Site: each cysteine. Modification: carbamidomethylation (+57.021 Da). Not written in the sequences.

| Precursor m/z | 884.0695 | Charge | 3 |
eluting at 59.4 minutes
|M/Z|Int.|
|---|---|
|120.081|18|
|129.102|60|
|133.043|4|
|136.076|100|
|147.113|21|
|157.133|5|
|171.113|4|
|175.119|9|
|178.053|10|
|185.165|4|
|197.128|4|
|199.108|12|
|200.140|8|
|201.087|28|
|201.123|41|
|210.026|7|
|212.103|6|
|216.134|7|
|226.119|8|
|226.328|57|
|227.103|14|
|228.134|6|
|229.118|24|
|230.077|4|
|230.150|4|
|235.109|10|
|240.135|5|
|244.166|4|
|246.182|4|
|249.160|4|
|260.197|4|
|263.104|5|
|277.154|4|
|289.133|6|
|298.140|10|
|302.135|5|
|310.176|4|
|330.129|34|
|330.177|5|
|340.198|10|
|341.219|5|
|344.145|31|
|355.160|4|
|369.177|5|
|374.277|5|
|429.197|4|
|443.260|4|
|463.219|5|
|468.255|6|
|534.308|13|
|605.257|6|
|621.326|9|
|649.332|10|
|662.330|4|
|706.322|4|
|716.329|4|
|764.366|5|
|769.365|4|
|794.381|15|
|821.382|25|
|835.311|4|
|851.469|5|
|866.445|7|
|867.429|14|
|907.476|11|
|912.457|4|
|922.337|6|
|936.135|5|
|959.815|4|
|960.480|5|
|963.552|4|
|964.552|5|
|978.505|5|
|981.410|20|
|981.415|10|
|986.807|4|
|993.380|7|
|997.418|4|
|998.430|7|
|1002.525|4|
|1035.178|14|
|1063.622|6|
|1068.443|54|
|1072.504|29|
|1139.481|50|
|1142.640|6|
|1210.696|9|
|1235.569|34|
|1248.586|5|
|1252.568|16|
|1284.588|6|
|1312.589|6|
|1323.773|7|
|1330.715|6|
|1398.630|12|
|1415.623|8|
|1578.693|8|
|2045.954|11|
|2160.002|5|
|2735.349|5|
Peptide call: DLDFNPNKQYYLASCGDDCKVK
ID confidence: very strong, 99%
Molecular formula: C114H172N30O39S2
Theoretical neutral mass: 2649.1839 Da
Bonds covered: 17 of 21
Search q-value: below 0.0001
Source protein: EARP and GARP complex-interacting protein 1 (Eipr1, Q5PPK9)
Observed mass: 2649.187 Da
Order not fixed by the main ion series: D1-L2, P6-Q9
Assigned peaks: 147.113: y1; 246.182: y2; 374.277: y3; 534.308: y4; 649.332: y5; 764.366: y6; 821.382: y7; 981.410: y8; 1068.443: y9; 1139.481: y10; 1252.568: y11; 1415.623: y12; 1578.693: y13; 2045.954: y17; 2160.002: y18; 229.118: b2; 344.145: b3; 605.257: b5; 1072.504: b9; 1235.569: b10; 1398.630: b11; 129.102: y1-18; 201.123: a2; 212.103: internal-NP; 235.109: internal-DF-28; 249.160: internal-YL-28; 263.104: internal-DF; 277.154: internal-YL; 289.133: internal-CK; 340.198: internal-PNK; 468.255: internal-PNKQ; 794.381: internal-PNKQYY; 120.081: imm(F); 133.043: imm(C(cam)); 136.076: imm(Y)

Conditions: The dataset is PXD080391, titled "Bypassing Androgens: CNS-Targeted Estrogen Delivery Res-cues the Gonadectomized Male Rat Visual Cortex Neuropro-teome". Sample species: Rattus norvegicus. Sample details: strain: Brown Norway; material: visual cortex. Peptides were produced with trypsin as the protease. Tandem mass spectra were obtained on Orbitrap Exploris 480.